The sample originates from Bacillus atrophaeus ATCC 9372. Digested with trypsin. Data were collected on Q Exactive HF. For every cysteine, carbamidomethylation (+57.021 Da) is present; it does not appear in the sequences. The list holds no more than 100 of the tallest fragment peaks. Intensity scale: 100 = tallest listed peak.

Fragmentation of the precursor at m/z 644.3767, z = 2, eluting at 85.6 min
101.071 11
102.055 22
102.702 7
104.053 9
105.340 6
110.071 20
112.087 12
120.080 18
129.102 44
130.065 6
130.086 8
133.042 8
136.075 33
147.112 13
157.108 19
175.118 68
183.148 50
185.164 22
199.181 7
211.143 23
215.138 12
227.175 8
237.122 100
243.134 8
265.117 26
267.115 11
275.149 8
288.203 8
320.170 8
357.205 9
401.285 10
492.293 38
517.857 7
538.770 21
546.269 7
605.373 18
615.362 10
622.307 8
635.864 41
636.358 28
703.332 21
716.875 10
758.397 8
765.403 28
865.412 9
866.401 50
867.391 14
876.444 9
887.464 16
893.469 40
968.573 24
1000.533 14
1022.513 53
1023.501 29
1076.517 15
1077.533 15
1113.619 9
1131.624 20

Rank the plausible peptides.
RYPEVLEIIR - 0.99

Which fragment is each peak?
y1 175.118, p-NH3^2+ 635.864, immonium Y 136.075, y8 968.573, immonium E 102.055, y9 1131.624, y1-H2O 157.108, b7 887.464, b8 1000.533, immonium R-NH3 112.087, y3 401.285, b9 1113.619, y2 288.203, b2 320.170, b4 546.269

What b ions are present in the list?
b2, b4, b7, b8 and b9.

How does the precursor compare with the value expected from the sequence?
The theoretical value, m/z 644.3746, yields a relative error of +3.2 ppm.

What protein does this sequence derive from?
DJ-1/PfpI domain-containing protein (BATR1942_13410, A0ABM5M0R4), residues 84 to 93.

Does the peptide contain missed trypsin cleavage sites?
1, on the C-terminal side of R1.